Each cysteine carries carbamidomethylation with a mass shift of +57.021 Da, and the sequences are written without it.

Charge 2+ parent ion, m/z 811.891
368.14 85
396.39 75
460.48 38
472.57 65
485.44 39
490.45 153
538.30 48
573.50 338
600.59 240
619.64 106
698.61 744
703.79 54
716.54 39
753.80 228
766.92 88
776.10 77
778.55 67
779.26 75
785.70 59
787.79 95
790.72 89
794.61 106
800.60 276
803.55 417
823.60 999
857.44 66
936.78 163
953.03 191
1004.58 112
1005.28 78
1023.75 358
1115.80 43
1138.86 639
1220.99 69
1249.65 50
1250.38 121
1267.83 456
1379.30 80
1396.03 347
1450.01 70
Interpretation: VQKEDSIGFESGGNR
Reliability: 99%
Mods: none
Intensity explained: 69%
Ions assigned: 472.57 (y5-H2O) | 485.44 (b4) | 490.45 (y5) | 600.59 (b5) | 619.64 (y6) | 698.61 (y13 2+) | 753.80 (y14-H2O 2+) | 800.60 (b7) | 823.60 (y8) | 857.44 (b8) | 936.78 (y9) | 1004.58 (b9) | 1023.75 (y10) | 1115.80 (b10-H2O) | 1138.86 (y11) | 1220.99 (b11) | 1249.65 (y12-H2O) | 1267.83 (y12) | 1396.03 (y13)

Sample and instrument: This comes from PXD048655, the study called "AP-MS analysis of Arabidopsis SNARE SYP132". The sample analysed here came from Arabidopsis thaliana. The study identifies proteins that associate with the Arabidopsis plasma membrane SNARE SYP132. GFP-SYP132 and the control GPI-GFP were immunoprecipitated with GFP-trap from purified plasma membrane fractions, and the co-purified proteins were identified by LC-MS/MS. Conditions of this sample: material: plasma membrane fraction, GFP-trap co-immunoprecipitate. Protein cleavage by trypsin. Mass spectrometer: LTQ Orbitrap Elite. Fragmentation method: CID. Fragment masses are of low resolution, good to about 0.5 m/z.